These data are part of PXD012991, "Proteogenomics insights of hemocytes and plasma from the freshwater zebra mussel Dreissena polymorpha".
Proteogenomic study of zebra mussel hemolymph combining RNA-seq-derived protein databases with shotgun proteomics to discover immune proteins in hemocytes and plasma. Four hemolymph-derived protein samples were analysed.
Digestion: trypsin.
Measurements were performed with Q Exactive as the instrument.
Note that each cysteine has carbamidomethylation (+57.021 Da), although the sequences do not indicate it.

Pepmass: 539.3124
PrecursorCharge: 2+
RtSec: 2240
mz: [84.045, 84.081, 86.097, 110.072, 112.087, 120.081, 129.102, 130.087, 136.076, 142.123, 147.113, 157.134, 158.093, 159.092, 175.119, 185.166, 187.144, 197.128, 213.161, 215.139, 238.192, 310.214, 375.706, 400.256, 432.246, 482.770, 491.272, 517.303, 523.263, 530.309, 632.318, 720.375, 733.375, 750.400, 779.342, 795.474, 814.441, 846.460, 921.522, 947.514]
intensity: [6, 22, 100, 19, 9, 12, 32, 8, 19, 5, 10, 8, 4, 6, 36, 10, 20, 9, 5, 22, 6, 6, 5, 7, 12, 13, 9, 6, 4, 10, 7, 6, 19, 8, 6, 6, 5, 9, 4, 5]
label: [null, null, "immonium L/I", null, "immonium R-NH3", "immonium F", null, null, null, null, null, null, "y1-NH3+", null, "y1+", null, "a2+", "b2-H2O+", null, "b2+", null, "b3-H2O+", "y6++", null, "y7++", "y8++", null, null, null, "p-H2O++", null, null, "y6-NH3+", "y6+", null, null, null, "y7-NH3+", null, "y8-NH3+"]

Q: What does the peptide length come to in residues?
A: The peptide is 9 residues long.

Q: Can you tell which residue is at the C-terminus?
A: Arginine, R.

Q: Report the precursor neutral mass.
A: The value is 1076.610 Da, the product of (m/z − 1.00728) and 2.

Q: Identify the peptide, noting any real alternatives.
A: LTITFNGRR [0.99]

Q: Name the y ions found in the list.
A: y1, y6, y7 and y8.

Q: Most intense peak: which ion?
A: m/z 86.097 represents immonium L/I, namely the immonium ion of leucine or isoleucine.

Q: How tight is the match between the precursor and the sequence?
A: The computed m/z is 539.3118; the error is therefore +1.1 ppm.